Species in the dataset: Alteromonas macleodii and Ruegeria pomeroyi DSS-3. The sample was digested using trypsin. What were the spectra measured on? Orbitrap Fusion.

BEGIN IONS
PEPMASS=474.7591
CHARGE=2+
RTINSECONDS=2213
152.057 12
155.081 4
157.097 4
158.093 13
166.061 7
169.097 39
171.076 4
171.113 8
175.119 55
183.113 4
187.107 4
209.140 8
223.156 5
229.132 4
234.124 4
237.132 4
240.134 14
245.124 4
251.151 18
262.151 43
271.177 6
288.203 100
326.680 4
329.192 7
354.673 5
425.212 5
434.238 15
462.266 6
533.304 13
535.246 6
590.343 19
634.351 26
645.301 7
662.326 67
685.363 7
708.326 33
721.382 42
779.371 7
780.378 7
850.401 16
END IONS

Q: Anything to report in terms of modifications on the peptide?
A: No modifications to list.

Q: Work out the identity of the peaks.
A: 175.119 -> y1 +R | 262.151 -> y2 +S | 462.266 -> y4 +TV | 533.304 -> y5 +A | 634.351 -> y6 +T | 721.382 -> y7 +S | 158.093 -> y1-NH3 | 245.124 -> y2-NH3

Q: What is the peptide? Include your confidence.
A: AGVSTATVSR
ID confidence: secure
Other contenders: nothing close